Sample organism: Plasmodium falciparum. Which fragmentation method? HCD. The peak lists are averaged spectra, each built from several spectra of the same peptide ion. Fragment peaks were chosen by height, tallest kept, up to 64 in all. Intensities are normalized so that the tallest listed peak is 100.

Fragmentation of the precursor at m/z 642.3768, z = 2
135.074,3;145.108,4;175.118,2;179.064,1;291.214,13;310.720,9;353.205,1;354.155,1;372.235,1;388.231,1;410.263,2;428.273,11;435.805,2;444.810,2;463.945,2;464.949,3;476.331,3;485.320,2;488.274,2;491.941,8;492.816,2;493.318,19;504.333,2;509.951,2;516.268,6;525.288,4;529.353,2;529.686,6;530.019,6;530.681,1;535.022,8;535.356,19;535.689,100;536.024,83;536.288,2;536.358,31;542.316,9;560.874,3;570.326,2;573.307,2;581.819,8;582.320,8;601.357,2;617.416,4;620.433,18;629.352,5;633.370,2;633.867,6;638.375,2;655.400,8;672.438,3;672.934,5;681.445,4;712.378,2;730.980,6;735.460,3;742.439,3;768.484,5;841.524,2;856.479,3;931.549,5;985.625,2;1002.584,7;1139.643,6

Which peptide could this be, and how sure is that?
[iTRAQ4plex]-HAYLLNHK[iTRAQ4plex] (almost certain)

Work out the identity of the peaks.
* 145.108 = tag ion
* 291.214 = y1+
* 353.205 = b2+
* 410.263 = y2-H2O+
* 428.273 = y2+
* 488.274 = a3+
* 516.268 = b3+
* 525.288 = y3-NH3+
* 542.316 = y3+
* 601.357 = a4+
* 629.352 = b4+
* 633.370 = parent-H2O++
* 633.867 = parent-NH3++
* 638.375 = y4-NH3+
* 655.400 = y4+
* 742.439 = b5+
* 768.484 = y5+
* 856.479 = b6+
* 931.549 = y6+
* 1002.584 = y7+